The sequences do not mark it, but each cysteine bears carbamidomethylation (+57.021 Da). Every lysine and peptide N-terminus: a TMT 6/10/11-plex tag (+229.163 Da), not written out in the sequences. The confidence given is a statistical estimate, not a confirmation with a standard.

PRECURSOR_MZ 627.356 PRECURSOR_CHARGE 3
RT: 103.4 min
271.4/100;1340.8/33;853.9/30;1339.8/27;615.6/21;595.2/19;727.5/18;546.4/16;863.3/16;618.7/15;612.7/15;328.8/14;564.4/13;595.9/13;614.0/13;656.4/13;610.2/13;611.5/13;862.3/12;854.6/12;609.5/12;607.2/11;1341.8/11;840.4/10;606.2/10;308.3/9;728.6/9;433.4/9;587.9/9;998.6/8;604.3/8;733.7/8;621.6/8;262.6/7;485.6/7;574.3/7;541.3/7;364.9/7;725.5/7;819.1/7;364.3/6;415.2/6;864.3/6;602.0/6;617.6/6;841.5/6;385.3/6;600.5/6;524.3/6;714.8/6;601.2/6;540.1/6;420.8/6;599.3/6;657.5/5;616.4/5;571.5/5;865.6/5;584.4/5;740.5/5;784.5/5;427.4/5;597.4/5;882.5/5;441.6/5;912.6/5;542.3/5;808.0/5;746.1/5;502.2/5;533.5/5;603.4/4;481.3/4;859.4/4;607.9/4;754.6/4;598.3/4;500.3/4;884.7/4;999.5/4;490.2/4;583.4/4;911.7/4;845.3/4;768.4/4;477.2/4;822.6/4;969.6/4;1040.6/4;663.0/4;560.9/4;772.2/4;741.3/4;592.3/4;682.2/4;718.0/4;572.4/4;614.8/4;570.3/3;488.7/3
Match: GQIQALASPEDPIRR (prob. 0.99)
PTMs: only the fixed ones | Chemical formula: C78[13C]4H139N24[15N]O25 | Organism: Mus musculus | Measured neutral mass: 1879.046 Da
Fragment ions: y4++ at 271.4; y5++ or b4++ at 328.8; b2+ at 415.2; y4-NH3+ at 524.3; y11++ or b10++ at 612.7; y5+ or b4+ at 656.4; b5+ at 727.5; b5+ iso1 at 728.6; b6-H2O+ at 822.6; b6+ at 840.4; b6+ iso1 at 841.5; b14++ at 853.9; y7+ at 882.5; y8+ at 969.6; b8+ at 998.6; b8+ iso1 at 999.5; y9+ at 1040.6; b11+ at 1339.8

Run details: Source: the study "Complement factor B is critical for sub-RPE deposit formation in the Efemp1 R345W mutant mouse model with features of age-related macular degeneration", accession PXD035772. Organism of origin: Mus musculus. Digested with trypsin. Instrument: Orbitrap Fusion Lumos, CID. The fragment scans are low resolution (about ±0.5 m/z).